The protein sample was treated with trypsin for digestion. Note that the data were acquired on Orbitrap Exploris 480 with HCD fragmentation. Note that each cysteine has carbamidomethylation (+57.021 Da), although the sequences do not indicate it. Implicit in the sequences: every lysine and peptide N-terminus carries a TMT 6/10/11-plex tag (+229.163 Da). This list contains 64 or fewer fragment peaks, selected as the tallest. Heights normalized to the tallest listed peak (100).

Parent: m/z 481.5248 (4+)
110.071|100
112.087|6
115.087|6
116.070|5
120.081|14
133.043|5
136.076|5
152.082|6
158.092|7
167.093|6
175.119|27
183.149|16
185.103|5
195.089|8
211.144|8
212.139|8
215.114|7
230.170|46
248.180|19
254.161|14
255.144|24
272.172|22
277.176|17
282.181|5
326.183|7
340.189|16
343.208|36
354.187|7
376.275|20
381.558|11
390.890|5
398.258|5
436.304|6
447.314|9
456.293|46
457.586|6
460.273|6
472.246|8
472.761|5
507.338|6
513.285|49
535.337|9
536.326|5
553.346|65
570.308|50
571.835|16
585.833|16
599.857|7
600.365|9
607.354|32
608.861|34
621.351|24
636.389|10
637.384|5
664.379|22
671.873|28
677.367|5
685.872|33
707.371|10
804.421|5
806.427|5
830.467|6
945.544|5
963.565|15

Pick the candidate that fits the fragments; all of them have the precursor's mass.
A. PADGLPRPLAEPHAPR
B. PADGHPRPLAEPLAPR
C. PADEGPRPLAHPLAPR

B: PADGHPRPLAEPLAPR. Totals of matched b and y ions: 6 for A, 19 for B and 10 for C.

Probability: 99%
Ion assignments:
110.07	immonium H
112.09	immonium R-NH3
158.09	y1-NH3
167.09	internal-GH-CO
175.12	y1
183.15	internal-PL-CO
195.09	internal-GH
211.14	internal-PL
230.17	intact tag
254.16	y2-H2O
255.14	y2-NH3
272.17	y2
277.18	y5^2
282.18	internal-PLA
326.18	y3-NH3
340.19	internal-EPL
343.21	y3
354.19	b5^2
390.89	b9^3
398.26	b2
456.29	y4
457.59	b11^3
472.25	b7-NH3^2
513.29	b3
535.34	internal-PRPLA
553.35	y5
570.31	b4
585.83	b9^2
599.86	y11-H2O^2
608.86	y11^2
621.35	b10^2
664.38	y6-H2O
685.87	b11^2
707.37	b5
804.42	b6
945.54	y9-H2O
963.57	y9